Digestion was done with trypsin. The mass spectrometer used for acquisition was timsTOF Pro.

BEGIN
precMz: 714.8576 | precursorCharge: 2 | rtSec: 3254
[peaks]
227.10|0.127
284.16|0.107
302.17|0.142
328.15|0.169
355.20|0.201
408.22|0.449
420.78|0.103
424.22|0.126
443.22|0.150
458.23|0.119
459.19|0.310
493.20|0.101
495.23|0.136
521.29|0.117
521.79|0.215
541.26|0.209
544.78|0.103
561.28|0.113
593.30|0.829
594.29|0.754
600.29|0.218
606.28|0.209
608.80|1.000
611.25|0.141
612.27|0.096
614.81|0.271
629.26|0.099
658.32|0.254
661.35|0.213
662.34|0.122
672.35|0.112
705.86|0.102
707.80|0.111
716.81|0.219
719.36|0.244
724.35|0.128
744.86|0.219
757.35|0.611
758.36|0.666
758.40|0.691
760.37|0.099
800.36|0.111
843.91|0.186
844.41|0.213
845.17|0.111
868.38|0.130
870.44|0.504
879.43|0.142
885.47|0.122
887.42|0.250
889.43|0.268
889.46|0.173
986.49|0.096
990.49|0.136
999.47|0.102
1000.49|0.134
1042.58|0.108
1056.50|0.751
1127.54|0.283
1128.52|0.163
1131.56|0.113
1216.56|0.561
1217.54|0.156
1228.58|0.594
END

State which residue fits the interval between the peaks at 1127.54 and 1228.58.
The peaks are 101.04 apart, matching threonine (T) with residue mass 101.05.

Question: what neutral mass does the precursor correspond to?
(m/z − 1.00728) × 2 = 1427.701 Da.

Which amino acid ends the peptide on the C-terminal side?
Residue: lysine (K).

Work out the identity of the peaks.
y3 408.22 | y5 594.29 | y6 757.35 | y7 870.44 | y8 999.47 | y9 1056.50 | y10 1127.54 | y11 1228.58 | y11^2 614.81 | b3 302.17 | b7 672.35 | y11-NH3^2 606.28 | y12-H2O^2 662.34 | b3-H2O 284.16 | b4-H2O 355.20 | b6-H2O 541.26 | prec-H2O^2 705.86

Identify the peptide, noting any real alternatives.
SITAGELYGEFNK (99%)

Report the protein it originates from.
AAA+ ATPase domain-containing protein (EDS130_LOCUS22716, A0A814KBN1, Adineta ricciae), residues 1792 to 1804; it is shared, with other genes numbering 9.